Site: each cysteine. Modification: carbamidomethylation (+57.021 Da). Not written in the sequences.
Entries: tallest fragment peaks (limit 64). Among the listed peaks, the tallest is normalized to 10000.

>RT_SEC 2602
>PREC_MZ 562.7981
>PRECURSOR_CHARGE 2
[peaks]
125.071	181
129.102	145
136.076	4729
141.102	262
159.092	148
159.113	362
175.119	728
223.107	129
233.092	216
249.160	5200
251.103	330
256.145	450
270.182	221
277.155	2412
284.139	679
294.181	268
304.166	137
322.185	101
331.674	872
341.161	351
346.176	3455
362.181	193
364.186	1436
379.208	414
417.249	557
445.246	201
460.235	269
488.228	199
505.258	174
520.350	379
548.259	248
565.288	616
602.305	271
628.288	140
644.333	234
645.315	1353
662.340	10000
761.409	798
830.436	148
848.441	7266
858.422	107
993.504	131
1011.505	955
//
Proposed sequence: LYSVPWGFR - almost certain, 99%
Theoretical neutral mass: 1123.5815 Da
Precursor mass error: +0.2 ppm
Share of listed intensity explained: 92%
Protein: Lactase-like protein (LCTL, Q6UWM7)
Protein positions: 384-392
Protein's organism: Homo sapiens
Neutral mass: 1123.582 Da
Fragment ions: 136.076 [imm(Y)] | 159.092 [imm(W)] | 175.119 [y1] | 223.107 [internal YS-CO] | 233.092 [internal YS-H2O] | 249.160 [a2] | 251.103 [internal YS] | 256.145 [internal PW-CO] | 277.155 [b2] | 284.139 [internal PW] | 322.185 [y2] | 331.674 [y5++] | 341.161 [internal PWG] | 346.176 [b3-H2O] | 362.181 [y3-NH3] | 364.186 [b3] | 379.208 [y3] | 445.246 [b4-H2O] | 488.228 [internal PWGF] | 548.259 [y4-NH3] | 565.288 [y4] | 645.315 [y5-NH3] | 662.340 [y5] | 761.409 [y6] | 830.436 [y7-H2O] | 848.441 [y7] | 1011.505 [y8]

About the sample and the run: The specimen is from Homo sapiens. Sample details: material: lens fiber cells; extract: urea-insoluble fraction. Cleaved with trypsin. Instrument = Q Exactive; fragmentation = HCD.